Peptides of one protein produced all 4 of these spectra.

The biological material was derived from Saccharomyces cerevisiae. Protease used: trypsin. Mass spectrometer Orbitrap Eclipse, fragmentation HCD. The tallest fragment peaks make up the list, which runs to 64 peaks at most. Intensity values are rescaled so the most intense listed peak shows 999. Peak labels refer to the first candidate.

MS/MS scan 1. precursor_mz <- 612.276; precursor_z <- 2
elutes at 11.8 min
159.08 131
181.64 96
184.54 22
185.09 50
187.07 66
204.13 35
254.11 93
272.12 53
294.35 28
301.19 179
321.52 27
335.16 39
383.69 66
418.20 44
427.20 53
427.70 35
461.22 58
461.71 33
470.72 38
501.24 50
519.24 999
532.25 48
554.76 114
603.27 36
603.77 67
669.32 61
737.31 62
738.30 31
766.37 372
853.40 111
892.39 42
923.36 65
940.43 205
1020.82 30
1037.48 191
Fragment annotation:
204.13: y2
301.19: y3
461.22: y4
532.25: y5
669.32: y6
335.16: y6 2+
766.37: y7
383.69: y7 2+
853.40: y8
427.20: y8 2+
940.43: y9
470.72: y9 2+
1037.48: y10
519.24: y10 2+
554.76: y11 2+
187.07: b2
923.36: b9
418.20: y8-H2O 2+
461.71: y9-H2O 2+
159.08: a2
603.27: p-H2O 2+
603.77: p-NH3 2+
185.09: int PS
Peptide call: DAPSSPHAC[+57.0215]PGK, probability 99%

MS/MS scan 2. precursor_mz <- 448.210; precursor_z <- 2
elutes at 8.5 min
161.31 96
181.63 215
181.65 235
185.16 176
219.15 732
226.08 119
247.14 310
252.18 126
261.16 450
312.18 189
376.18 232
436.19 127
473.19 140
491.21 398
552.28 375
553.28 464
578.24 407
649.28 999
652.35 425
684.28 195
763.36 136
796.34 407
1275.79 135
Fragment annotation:
261.16: y3
376.18: y4
491.21: y5
578.24: y6
649.28: y7
796.34: y8
247.14: b2
473.19: y5-H2O
219.15: a2
Peptide call: VFASN[+0.9840]DGGK, probability 99%

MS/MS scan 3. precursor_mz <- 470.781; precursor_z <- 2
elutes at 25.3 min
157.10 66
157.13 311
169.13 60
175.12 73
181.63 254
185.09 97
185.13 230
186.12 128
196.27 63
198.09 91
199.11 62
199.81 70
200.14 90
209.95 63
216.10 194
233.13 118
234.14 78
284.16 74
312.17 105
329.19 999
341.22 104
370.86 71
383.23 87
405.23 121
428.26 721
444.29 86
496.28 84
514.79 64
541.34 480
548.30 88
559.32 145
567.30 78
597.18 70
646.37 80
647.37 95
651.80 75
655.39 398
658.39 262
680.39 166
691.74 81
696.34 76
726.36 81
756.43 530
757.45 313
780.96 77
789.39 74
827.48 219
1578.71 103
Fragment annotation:
175.12: y1
329.19: y3
428.26: y4
541.34: y5
655.39: y6
756.43: y7
827.48: y8
185.13: b2
312.17: y3-NH3
405.23: y8-H2O 2+
496.28: b5-NH3
157.13: a2
198.09: int TN-H2O
216.10: int TN
Peptide call: LATNLVPGR, probability 99%

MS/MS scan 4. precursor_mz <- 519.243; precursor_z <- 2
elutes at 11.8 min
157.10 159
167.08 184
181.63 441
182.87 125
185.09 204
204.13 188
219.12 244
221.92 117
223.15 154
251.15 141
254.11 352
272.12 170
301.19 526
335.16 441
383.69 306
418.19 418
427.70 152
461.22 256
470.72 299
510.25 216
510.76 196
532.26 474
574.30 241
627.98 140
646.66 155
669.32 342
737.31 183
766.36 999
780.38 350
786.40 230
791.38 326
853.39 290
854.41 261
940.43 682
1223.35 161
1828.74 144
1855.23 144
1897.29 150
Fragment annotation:
204.13: y2
301.19: y3
461.22: y4
532.26: y5
669.32: y6
335.16: y6 2+
766.36: y7
383.69: y7 2+
853.39: y8
940.43: y9
470.72: y9 2+
185.09: b2
272.12: b3
737.31: b7
418.19: y8-H2O 2+
167.08: b2-H2O
254.11: b3-H2O
157.10: a2
Peptide call: PSSPHAC[+57.0215]PGK, probability 99%

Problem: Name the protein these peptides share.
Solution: Vacuolar protein sorting/targeting protein VPS10 (PEP1, P32319).